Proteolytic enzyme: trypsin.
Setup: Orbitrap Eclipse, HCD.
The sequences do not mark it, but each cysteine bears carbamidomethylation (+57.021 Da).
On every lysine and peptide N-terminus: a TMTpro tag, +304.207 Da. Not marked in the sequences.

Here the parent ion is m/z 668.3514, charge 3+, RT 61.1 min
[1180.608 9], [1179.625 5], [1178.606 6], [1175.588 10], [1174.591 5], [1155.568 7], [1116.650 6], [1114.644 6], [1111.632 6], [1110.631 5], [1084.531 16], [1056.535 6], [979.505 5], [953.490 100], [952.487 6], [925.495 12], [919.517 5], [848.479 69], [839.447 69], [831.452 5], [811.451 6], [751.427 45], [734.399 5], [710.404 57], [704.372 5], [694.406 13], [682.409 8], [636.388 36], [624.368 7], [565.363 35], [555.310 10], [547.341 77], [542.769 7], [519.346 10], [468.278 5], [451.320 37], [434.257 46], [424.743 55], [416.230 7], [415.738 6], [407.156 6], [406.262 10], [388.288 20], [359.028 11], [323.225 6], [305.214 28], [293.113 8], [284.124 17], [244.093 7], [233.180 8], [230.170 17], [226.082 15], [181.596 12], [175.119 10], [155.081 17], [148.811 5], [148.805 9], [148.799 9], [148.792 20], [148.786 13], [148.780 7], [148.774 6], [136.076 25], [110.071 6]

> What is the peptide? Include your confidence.
1) EIYENMAPGENK 0.99

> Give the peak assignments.
immonium Y = 136.076; int(PG) = 155.081; int(EN-H2O) = 226.082; int(EN) = 244.093; int(PGE) = 284.124; int(YE) = 293.113; intact tag = 305.214; a1 = 406.262; int(YEN) = 407.156; y5-H2O^2 = 415.738; y5-NH3^2 = 416.230; y5^2 = 424.743; b1 = 434.257; y1 = 451.320; a2 = 519.346; b2 = 547.341; y2 = 565.363; a3 = 682.409; y3 = 694.406; b3 = 710.404; y4-NH3 = 734.399; y4 = 751.427; a4 = 811.451; y5-NH3 = 831.452; b4 = 839.447; y5 = 848.479; y6 = 919.517; a5 = 925.495; b5 = 953.490; a6 = 1056.535; b6 = 1084.531; b7 = 1155.568